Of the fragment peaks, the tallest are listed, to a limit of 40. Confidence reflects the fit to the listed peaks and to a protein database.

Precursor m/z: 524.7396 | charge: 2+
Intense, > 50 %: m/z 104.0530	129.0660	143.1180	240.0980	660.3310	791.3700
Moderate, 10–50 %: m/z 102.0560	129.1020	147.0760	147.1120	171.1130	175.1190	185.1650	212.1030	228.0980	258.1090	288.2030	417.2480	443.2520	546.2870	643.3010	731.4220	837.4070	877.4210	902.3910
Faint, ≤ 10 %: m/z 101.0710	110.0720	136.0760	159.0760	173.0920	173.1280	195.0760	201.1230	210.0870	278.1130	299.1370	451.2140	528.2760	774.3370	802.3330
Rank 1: EQMNEELR
Estimated confidence: 0.99
Competing matches: none
Formula: C41H69N13O17S
Precursor error: -0.8 ppm
Cleavages seen: 6 of 7
From protein: Potassium voltage-gated channel subfamily B member 2 (Kcnb2, A6H8H5)
Protein positions: 146-153
Organism: Mus musculus
Observed mass: 1047.465 Da
Order not fixed by the main ion series: E1-Q2
Assignments: 175.1190 y1, 288.2030 y2, 417.2480 y3, 546.2870 y4, 660.3310 y5, 791.3700 y6, 258.1090 b2, 528.2760 y4-H2O, 643.3010 y5-NH3, 774.3370 y6-NH3, 451.2140 y7-H2O²⁺, 240.0980 b2-H2O, 102.0560 a1, 101.0710 Imm-Q, 104.0530 Imm-M

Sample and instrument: Biological source: Mus musculus. Experimental condition: material: brain. The digesting enzyme was trypsin. Instrument for these spectra: Q Exactive.